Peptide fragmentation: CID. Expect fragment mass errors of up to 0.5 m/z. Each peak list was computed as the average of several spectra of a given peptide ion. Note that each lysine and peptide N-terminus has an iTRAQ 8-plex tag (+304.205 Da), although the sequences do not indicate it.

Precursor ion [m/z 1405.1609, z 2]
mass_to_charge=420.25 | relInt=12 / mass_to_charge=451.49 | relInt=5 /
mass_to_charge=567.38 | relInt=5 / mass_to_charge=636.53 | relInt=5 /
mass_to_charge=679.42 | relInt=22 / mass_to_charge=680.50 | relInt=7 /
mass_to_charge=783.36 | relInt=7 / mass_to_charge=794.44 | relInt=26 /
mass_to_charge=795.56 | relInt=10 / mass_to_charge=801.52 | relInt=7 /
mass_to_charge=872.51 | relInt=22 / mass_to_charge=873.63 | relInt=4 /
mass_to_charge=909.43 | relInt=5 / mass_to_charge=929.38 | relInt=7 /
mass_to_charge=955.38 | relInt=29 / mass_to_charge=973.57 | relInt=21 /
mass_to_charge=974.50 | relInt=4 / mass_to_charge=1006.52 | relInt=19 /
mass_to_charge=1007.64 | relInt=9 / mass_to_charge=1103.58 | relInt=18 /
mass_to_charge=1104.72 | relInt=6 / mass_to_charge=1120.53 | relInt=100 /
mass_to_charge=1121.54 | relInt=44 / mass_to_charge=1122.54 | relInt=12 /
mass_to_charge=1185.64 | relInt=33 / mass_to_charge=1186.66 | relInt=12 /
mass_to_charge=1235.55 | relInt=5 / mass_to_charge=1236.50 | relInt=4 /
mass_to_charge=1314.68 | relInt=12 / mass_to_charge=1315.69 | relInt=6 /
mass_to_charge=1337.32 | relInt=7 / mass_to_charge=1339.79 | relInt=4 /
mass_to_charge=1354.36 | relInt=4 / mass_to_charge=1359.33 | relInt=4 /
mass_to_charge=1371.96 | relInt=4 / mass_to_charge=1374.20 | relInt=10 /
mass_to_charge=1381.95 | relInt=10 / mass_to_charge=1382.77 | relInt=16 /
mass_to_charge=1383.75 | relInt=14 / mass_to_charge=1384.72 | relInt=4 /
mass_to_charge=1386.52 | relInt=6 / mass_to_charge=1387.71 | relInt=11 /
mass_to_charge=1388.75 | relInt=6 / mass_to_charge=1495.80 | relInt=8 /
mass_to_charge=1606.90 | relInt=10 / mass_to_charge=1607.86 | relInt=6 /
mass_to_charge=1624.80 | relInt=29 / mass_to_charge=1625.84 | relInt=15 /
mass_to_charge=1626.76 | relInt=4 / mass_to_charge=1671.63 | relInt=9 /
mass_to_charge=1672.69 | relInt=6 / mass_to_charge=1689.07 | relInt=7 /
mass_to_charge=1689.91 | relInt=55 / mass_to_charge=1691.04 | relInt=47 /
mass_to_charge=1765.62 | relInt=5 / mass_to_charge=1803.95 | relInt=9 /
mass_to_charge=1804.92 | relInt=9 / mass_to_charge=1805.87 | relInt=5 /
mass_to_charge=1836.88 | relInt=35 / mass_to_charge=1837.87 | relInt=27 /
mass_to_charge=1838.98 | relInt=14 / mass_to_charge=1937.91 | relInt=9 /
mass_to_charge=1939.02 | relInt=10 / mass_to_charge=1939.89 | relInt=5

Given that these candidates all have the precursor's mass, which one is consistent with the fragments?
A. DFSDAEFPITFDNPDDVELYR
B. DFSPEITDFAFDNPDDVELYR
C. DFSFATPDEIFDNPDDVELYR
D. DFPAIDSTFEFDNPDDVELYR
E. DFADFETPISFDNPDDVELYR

The peptide is DFSFATPDEIFDNPDDVELYR (C).

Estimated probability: 99%
What each peak is: {"451.49": "y3", "679.42": "y5", "794.44": "y6", "909.43": "y7", "1006.52": "y8", "1120.53": "y9", "1235.55": "y10", "1382.77": "y11", "1495.80": "y12", "1624.80": "y13", "1836.88": "y15", "1937.91": "y16", "420.25": "b1", "567.38": "b2", "801.52": "b4", "872.51": "b5", "973.57": "b6", "1185.64": "b8", "1314.68": "b9", "1689.91": "b12", "1803.95": "b13", "1103.58": "y9-NH3", "636.53": "b3-H2O", "783.36": "b4-H2O", "680.50": "y5 isotope", "795.56": "y6 isotope", "873.63": "b5 isotope", "974.50": "b6 isotope", "1007.64": "y8 isotope", "1104.72": "y9-NH3 isotope", "1121.54": "y9 isotope", "1186.66": "b8 isotope", "1236.50": "y10 isotope", "1315.69": "b9 isotope", "1383.75": "y11 isotope", "1625.84": "y13 isotope", "1691.04": "b12 isotope", "1804.92": "b13 isotope", "1837.87": "y15 isotope", "1939.02": "y16 isotope"}